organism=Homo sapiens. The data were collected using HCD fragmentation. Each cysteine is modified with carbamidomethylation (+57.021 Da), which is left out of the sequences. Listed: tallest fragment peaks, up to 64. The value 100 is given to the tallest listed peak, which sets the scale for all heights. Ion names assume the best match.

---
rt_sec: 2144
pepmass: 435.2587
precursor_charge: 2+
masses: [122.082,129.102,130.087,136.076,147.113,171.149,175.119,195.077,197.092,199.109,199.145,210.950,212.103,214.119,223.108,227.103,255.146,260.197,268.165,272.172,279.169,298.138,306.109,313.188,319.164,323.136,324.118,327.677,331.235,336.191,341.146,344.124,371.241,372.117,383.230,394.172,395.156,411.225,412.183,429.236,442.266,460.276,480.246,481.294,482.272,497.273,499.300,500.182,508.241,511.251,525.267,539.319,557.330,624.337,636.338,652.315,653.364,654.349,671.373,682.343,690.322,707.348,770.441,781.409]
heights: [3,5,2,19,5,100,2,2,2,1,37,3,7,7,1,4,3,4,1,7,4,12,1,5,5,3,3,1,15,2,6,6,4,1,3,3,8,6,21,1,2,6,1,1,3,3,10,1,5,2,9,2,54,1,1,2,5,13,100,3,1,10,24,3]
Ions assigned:
171.149: a2
671.373: y6
557.330: y5
199.145: b2
770.441: y7
412.183: internal NPEA
331.235: y3
654.349: y6-NH3
298.138: internal PEA
212.103: internal NP
214.119: internal VN
341.146: internal NPE
411.225: internal PEAL
460.276: y4
313.188: b3
147.113: y1
653.364: y6-H2O
129.102: y1-H2O
227.103: internal PE
279.169: y5++
260.197: y2
323.136: internal NPE-H2O
130.087: y1-NH3
442.266: y4-H2O
539.319: y5-H2O
336.191: y6++
199.109: internal PE-CO
327.677: y6-NH3++
Best candidate: VVNPEALK (0.99)
Monoisotopic mass: 868.5018 Da
Precursor mass error: +1.2 ppm